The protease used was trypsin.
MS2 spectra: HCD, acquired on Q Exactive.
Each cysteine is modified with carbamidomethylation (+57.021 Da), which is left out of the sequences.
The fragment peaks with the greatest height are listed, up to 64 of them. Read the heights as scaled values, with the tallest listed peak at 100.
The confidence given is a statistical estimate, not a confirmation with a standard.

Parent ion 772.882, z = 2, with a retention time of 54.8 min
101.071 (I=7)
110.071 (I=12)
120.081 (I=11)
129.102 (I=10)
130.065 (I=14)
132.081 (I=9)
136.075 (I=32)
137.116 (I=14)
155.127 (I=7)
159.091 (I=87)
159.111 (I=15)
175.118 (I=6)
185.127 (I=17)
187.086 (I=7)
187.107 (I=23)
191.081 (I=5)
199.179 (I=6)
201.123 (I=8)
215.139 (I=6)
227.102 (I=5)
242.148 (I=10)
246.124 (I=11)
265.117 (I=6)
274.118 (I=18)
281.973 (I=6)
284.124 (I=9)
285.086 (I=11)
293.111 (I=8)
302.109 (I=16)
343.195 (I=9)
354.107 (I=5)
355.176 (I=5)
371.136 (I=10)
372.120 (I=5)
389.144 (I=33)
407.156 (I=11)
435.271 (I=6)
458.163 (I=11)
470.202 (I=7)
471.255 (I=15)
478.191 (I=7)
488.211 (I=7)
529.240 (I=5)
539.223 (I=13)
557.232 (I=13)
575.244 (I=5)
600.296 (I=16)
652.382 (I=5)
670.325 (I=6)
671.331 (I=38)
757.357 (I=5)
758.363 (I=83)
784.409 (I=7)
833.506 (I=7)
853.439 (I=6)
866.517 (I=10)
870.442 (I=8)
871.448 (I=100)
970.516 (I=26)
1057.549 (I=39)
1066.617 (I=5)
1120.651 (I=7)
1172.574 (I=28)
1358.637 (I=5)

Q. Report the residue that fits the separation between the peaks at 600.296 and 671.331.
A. Here the gap is 71.035, a match for alanine (A) with its residue mass of 71.037.

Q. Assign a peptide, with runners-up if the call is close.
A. VSWDSVLSAEQTGR(+10)
Confidence: very strong, 99%

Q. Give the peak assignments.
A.
- imm Q, 101.071
- imm W, 159.091
- a2, 159.111
- y1, 185.127
- b2, 187.107
- LS internal, 201.123
- y2, 242.148
- SW-CO internal, 246.124
- SW internal, 274.118
- y3, 343.195
- b3-H2O, 355.176
- SWD-H2O internal, 371.136
- SWD internal, 389.144
- b4-H2O, 470.202
- y4, 471.255
- b4, 488.211
- b5-H2O, 557.232
- b5, 575.244
- y5, 600.296
- y6, 671.331
- y7, 758.363
- y8-H2O, 853.439
- y8, 871.448
- y9, 970.516
- y10, 1057.549
- y11, 1172.574

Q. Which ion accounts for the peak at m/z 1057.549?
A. The m/z 1057.549 peak is y10, meaning the last 10 residues (SVLSAEQTGR), charge 1+.